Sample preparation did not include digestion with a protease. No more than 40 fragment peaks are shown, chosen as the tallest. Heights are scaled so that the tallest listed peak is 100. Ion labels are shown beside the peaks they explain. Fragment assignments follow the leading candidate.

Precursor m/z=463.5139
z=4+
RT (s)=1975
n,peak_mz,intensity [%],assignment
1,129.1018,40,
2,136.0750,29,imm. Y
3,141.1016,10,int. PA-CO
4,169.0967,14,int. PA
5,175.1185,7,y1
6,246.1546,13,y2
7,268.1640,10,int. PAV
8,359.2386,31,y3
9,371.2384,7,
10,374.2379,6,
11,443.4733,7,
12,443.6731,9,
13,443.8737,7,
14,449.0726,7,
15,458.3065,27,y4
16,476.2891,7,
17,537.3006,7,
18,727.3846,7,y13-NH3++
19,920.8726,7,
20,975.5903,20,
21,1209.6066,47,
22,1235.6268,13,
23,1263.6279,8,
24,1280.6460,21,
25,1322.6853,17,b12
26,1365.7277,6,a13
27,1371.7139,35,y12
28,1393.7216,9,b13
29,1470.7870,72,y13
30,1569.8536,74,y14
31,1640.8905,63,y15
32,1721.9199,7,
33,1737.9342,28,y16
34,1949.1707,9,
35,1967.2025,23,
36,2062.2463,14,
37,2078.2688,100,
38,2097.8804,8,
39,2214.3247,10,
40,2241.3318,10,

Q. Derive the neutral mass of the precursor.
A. 1850.026 Da, obtained as 4 × (m/z − 1.00728).

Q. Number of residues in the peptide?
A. 17 amino acid residues.

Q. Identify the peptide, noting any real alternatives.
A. {"IPAVVYRHQSNGAVIAR": "near certain, 99%"}

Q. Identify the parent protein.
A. phosphatidylinositol-3,5-bisphosphate 3-phosphatase (MTMR3, A0A3Q1MNY6), residues 218 to 234.

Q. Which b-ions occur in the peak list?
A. b12 and b13.

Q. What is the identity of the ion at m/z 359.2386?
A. m/z 359.2386 is due to y3, that is, the last 3 residues (IAR), charge 1+.

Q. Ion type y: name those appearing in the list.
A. y1, y2, y3, y4, y12, y13, y14, y15 and y16.